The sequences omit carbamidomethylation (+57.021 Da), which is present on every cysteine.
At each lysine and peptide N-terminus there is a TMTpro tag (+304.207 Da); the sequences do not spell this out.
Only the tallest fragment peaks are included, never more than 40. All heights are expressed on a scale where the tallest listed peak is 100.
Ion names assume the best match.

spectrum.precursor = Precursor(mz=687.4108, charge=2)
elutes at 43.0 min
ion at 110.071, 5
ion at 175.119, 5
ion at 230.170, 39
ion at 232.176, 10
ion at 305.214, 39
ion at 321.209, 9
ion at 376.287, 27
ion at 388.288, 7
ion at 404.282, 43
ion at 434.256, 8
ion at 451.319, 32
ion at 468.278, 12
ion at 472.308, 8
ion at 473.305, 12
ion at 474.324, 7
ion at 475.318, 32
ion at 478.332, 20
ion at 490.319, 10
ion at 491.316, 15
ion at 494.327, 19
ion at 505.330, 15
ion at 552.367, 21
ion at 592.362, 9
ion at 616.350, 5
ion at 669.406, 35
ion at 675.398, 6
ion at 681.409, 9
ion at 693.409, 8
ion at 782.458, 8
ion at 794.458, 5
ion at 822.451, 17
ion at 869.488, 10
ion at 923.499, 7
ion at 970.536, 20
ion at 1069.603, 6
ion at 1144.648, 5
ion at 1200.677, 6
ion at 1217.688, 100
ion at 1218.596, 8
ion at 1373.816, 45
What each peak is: y1 +K (451.319); y2 +T (552.367); y3 +E (681.409); y4 +T (782.458); y5 +S (869.488); y6 +T (970.536); b1 +V (404.282); b2 +T (505.330); b3 +S (592.362); b4 +T (693.409); b5 +E (822.451); b6 +T (923.499); b4-H2O (675.398); a1 (376.287); a5 (794.458); precursor (1373.816); whole tag (305.214)
Top candidate: VTSTETK (99%)
Molecular formula: C47[13C]14H106N10[15N]4O20
Mass error: +0.8 ppm
Matched intensity: 46%
From protein: E3 ubiquitin-protein ligase BRE1B (Rnf40, Q3U319)
Position in protein: 265-271

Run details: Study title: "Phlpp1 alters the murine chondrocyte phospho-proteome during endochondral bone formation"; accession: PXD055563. This one is from Mus musculus. Sample conditions: material: chondrocytes; extract: total protein (unenriched); fraction: 04. Peptides were generated by digestion with trypsin. Data acquired on Orbitrap Fusion Lumos.